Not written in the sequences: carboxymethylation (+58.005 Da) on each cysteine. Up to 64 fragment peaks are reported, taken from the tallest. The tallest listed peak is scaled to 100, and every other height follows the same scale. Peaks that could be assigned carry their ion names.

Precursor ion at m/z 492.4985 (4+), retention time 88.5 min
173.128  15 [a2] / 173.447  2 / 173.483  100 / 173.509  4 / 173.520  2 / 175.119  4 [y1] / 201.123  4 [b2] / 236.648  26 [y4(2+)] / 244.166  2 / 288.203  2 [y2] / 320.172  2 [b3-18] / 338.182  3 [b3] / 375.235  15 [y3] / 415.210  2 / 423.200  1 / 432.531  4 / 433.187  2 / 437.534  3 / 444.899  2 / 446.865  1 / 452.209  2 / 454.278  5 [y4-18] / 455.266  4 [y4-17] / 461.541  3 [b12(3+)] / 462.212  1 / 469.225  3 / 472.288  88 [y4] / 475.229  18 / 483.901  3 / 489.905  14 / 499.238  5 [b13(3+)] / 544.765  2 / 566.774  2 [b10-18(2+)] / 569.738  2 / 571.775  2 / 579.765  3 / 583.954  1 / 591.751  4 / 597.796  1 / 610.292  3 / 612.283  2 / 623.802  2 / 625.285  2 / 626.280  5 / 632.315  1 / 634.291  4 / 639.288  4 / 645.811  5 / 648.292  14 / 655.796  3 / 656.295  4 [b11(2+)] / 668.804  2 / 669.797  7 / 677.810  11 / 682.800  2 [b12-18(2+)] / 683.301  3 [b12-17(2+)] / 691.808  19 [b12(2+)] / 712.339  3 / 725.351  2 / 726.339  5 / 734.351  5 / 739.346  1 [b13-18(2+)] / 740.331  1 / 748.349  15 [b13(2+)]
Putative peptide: SIHTLFGDKLCAIPSLR and a calcium ion in place of two protons (+37.947 Da), position not fixed by the fragments
Conf.: 0.90
Observed mass: 1965.965 Da

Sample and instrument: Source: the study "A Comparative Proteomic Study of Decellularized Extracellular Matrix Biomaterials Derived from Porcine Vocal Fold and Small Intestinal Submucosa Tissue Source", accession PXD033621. This sample is of Sus scrofa origin. Sample details: material: vocal fold; treatment: native (not decellularized). The digest was prepared with trypsin. The instrument was Orbitrap Fusion.